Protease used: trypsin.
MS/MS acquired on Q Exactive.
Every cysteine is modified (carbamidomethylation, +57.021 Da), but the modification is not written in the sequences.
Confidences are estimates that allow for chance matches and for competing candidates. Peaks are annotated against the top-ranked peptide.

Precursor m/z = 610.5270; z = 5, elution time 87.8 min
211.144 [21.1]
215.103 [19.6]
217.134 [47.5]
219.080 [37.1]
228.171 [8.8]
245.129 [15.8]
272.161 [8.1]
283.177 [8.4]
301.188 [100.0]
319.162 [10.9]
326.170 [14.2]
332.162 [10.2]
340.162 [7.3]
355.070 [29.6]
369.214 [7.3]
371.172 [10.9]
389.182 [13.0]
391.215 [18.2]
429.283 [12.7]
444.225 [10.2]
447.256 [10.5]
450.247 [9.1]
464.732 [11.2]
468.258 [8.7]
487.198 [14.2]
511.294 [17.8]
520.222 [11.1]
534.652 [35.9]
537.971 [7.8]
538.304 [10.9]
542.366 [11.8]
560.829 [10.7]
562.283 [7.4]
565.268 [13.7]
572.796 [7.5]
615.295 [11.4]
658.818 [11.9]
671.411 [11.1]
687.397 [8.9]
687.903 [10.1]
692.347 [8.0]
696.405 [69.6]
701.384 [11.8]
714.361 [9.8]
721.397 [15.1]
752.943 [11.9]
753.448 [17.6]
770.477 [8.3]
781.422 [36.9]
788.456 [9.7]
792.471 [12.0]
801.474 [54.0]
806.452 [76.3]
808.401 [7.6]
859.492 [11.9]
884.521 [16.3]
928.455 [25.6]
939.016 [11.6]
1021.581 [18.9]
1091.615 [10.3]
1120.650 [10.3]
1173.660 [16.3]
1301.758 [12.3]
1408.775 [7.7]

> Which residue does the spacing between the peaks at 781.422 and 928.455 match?
It works out to 147.033, which fits methionine (M) with oxidation (residue mass 147.035).

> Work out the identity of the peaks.
301.188 y3 +PGK; 429.283 y4 +K; 542.366 y5 +L; 671.411 y6 +E; 770.477 y7 +V; 884.521 y8 +N; 1021.581 y9 +H; 511.294 y9²⁺; 1120.650 y10 +V; 560.829 y10²⁺; 696.405 y13²⁺ +GTI; 752.943 y14²⁺ +I; 801.474 y15²⁺ +P; 534.652 y15³⁺; 939.016 y18²⁺ +SGM; 215.103 b2 +VD; 781.422 b8; 391.215 b8²⁺; 928.455 b9 +M[Oxidation]; 464.732 b9²⁺; 658.818 b13²⁺; 283.177 y3-H2O; 753.448 y7-NH3; 687.397 y13-H2O²⁺; 792.471 y15-H2O²⁺; 211.144 int(PI); 217.134 int(PF-CO); 219.080 int(AM[Oxidation]); 228.171 int(VK); 245.129 int(PF); 272.161 int(IGT); 332.162 int(PFS); 340.162 int(PGNA); 369.214 int(PIGT); 389.182 int(PFSG); 450.247 int(VHNV); 487.198 int(PGNAM[Oxidation]); 520.222 int(PFSGM); 687.903 y13-H2O²⁺ 13C

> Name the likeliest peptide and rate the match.
VDVKPGNAM[Oxidation]PFSGMPIGTIVHNVELKPGK [almost certain]

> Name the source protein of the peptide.
Large ribosomal subunit protein uL2 (rplB, A1B030), residues 122 to 150.

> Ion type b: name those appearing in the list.
b2, b8, b9 and b13.

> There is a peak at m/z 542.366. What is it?
The m/z 542.366 peak is y5, meaning the last 5 residues (LKPGK), charge 1+.

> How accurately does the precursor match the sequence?
The m/z calculates to 610.5260, so the error is +1.6 ppm.